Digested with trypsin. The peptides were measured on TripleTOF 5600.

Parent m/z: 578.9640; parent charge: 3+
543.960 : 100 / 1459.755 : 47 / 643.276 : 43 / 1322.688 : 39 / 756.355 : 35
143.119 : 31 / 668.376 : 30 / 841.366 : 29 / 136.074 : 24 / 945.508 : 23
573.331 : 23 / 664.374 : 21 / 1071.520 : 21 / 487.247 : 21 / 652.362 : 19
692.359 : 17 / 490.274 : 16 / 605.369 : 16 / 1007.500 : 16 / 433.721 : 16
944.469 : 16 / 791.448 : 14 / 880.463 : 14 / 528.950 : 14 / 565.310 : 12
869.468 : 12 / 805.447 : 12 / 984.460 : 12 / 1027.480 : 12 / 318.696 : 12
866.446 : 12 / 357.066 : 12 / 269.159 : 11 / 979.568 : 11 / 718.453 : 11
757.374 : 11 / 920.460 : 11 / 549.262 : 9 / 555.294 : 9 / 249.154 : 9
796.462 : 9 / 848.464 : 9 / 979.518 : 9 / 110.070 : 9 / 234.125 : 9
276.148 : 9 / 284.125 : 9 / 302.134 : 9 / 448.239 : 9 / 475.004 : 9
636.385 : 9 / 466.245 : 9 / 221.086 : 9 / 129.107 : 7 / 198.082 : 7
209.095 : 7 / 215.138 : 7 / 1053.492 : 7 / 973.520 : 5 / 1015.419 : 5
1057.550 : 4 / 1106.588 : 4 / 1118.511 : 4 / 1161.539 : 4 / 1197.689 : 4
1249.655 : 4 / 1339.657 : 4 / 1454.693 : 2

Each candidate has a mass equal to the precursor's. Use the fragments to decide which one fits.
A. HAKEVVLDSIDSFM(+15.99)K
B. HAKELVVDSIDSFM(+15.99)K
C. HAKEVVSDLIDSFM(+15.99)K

HAKEVVSDLIDSFM(+15.99)K, listed as C.

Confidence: 99%
Annotated peaks: 643.276 [y5], 756.355 [y6], 664.374 [b6], 1071.520 [y9], 692.359 [y6-CH4SO], 1007.500 [y9-CH4SO], 433.721 [b8^2+], 565.310 [b5], 805.447 [y7-CH4SO], 984.460 [y8], 866.446 [b8], 979.518 [b9], 110.070 [immonium H], 284.125 [internal VSD-H2O], 302.134 [internal VSD], 448.239 [b4-H2O], 636.385 [a6], 466.245 [b4], 1053.492 [y9-H2O]